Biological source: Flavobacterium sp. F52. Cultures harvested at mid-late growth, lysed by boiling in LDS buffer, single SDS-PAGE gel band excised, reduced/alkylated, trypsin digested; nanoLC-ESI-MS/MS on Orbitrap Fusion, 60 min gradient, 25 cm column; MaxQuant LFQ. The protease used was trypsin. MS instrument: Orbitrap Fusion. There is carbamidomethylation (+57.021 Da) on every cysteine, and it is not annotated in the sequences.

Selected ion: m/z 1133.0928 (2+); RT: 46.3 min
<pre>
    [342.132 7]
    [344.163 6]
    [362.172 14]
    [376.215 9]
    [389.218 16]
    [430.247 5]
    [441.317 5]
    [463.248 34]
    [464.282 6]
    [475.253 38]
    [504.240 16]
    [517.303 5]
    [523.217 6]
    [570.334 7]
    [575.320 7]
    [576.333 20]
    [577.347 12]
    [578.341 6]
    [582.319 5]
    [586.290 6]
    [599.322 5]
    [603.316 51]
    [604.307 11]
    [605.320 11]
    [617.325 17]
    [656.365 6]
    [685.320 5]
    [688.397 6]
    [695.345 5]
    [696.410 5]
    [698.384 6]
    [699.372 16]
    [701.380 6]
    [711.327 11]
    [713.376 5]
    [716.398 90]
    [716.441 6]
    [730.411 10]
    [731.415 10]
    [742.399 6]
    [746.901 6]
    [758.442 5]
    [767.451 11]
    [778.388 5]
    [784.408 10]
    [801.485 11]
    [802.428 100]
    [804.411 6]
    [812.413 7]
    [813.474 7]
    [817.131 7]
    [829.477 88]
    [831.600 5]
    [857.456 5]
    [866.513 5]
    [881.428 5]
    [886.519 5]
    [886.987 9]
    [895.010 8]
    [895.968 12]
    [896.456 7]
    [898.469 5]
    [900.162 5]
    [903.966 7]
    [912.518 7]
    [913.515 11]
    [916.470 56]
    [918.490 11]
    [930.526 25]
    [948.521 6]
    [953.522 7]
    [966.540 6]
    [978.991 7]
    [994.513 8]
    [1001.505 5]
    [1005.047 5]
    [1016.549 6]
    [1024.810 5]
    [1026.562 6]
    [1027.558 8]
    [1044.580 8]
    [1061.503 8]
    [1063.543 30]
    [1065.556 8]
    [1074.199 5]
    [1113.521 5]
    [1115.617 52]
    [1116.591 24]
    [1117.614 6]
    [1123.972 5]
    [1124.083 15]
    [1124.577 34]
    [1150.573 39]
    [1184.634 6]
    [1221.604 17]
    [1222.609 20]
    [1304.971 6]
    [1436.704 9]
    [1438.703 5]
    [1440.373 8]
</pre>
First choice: VDFLQLLTNASFNPELSGATK (confidence 99%)
Modifications: none
Molecular formula: C102H161N25O33
Monoisotopic mass: 2264.1689 Da
Error: +1.0 ppm
Bonds covered: 14 of 20
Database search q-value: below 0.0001
Order taken from the database: V1-F3, P14-E15, G18-K21
Identified fragments: 344.163 = b3-H2O, 362.172 = b3, 376.215 = y4, 389.218 = internal FLQ, 463.248 = y5, 475.253 = b4, 575.320 = a5, 576.333 = y6, 586.290 = b5-NH3, 603.316 = b5, 688.397 = a6, 698.384 = b6-H2O, 699.372 = b6-NH3, 716.398 = b6, 784.408 = y8-H2O, 801.485 = a7, 802.428 = y8, 829.477 = b7, 895.968 = y17 2+, 898.469 = y9-H2O, 912.518 = b8-H2O, 913.515 = b8-NH3, 916.470 = y9, 930.526 = b8, 1026.562 = b9-H2O, 1027.558 = b9-NH3, 1044.580 = b9, 1063.543 = y10, 1115.617 = b10, 1124.083 = precursor-H2O 2+, 1124.577 = precursor-NH3 2+, 1150.573 = y11, 1184.634 = b11-H2O, 1221.604 = y12, 1222.609 = y12 isotope, 1436.704 = y14